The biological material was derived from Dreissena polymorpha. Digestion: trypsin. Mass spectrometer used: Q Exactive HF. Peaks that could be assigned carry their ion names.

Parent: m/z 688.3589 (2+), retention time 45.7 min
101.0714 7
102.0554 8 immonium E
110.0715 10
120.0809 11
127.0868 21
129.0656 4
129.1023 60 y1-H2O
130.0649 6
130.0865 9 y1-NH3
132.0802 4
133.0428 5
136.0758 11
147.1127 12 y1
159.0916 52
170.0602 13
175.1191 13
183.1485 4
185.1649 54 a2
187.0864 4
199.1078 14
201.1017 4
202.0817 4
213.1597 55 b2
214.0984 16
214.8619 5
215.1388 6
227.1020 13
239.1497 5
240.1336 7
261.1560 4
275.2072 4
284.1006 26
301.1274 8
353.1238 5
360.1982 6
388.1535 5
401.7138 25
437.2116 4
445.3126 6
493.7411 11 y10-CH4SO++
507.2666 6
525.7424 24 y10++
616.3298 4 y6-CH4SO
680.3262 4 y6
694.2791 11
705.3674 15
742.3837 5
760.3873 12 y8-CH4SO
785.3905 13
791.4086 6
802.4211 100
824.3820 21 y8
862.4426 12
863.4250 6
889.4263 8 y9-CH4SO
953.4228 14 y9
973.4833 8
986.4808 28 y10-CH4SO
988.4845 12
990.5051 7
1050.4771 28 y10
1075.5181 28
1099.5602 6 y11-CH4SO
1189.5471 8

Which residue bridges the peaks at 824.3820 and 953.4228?
The gap comes to 129.0408. The residue that fits is glutamate (E), residue mass 129.0426.

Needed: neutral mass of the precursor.
Mass (neutral) 1374.703 Da, computed as (m/z − 1.00728) × 2.

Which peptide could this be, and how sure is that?
VILPEGSSGM(+15.99)ELK - almost certain, 99%
Looks chimeric with: WNSGEPPTFGQR (2+, m/z 688.32): y1 at 175.1191; b2 at 301.1274; y3 at 360.1982; y4 at 507.2666; y6 at 705.3674; y7 at 802.4211; y9 at 988.4845; y10 at 1075.5181